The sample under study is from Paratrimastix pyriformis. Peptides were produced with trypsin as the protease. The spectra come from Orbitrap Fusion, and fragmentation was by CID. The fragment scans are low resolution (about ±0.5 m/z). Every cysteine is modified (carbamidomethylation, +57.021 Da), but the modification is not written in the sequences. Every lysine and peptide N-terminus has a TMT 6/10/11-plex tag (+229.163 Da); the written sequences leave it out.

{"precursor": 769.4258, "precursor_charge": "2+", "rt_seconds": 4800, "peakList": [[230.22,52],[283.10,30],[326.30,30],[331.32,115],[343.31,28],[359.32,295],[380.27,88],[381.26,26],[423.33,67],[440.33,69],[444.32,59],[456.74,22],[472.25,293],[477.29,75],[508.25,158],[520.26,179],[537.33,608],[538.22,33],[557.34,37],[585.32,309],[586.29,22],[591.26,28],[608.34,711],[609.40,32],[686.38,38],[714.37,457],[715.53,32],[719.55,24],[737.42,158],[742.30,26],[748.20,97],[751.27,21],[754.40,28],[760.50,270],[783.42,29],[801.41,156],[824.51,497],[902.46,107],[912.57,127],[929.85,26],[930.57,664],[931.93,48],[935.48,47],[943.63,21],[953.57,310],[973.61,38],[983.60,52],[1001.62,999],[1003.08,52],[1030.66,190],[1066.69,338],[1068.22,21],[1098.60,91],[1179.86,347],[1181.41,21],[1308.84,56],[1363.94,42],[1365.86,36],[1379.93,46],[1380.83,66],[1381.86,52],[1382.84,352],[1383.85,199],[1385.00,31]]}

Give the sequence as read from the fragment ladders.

A neutral mass of 1536.837 Da follows from the precursor at m/z 769.4258 with charge 2+.

y ladder as read from the C-terminus, with water plus a proton (19.018) as the base:
y 343.31: +324.29 = residues left unassigned
y 440.33: +97.02 = P
y 537.33: +97.00 = P
y 608.34: +71.01 = A
y 737.42: +129.08 = E
y 824.51: +87.09 = S
y 953.57: +129.06 = E
y 1066.69: +113.12 = L/I
y 1179.86: +113.17 = L/I
Step from the final y ion to the whole peptide (MH+): 357.98 = E with the terminal +229.16

For the b series, read from the N-terminus and start from a proton (1.007):
b1 359.32: +358.31 = E with the terminal +229.16
b2 472.25: +112.93 = L/I
b3 585.32: +113.07 = L/I
b4 714.37: +129.05 = E
b5 801.41: +87.04 = S
b6 930.57: +129.16 = E
b7 1001.62: +71.05 = A
b8 1098.60: +96.98 = P
b 1363.94: +265.34 = a gap that fits H + Q (order open)
Subtracting water and the last b ion from MH+: 155.89 = R

Across the two ladders, b 1363.94 to the complement of y 343.31: 168.40 = a gap that fits A + P (order open)

The steps fix ELLESEAPP[168.40 Da]R, where a mass stands for residues that they leave open. L is written for L/I.

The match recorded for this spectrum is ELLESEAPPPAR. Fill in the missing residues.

The gap of 168.40 is PA, calculated 168.090.
The whole peptide comes to 1536.835 Da, against 1536.837 measured.

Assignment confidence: secure, 99%
Peak assignments: y3-NH3 at 326.30; a1 at 331.32; y3 at 343.31; b1 at 359.32; y4-NH3 at 423.33; y4 at 440.33; a2 at 444.32; b2 at 472.25; y9++ at 477.29; y5-NH3 at 520.26; y5 at 537.33; y5 isotope at 538.22; a3 at 557.34; b3 at 585.32; b3 isotope at 586.29; y6-NH3 at 591.26; y6 at 608.34; y6 isotope at 609.40; a4 at 686.38; b4 at 714.37; b4 isotope at 715.53; y7-H2O at 719.55; y7 at 737.42; precursor-H2O++ at 760.50; b5-H2O at 783.42; b5 at 801.41; y8 at 824.51; a6 at 902.46; b6-H2O at 912.57; b6 at 930.57; y9-H2O at 935.48; y9 at 953.57; a7 at 973.61; b7-H2O at 983.60; b7 at 1001.62; y10 at 1066.69; b8 at 1098.60; y11 at 1179.86; b11 at 1363.94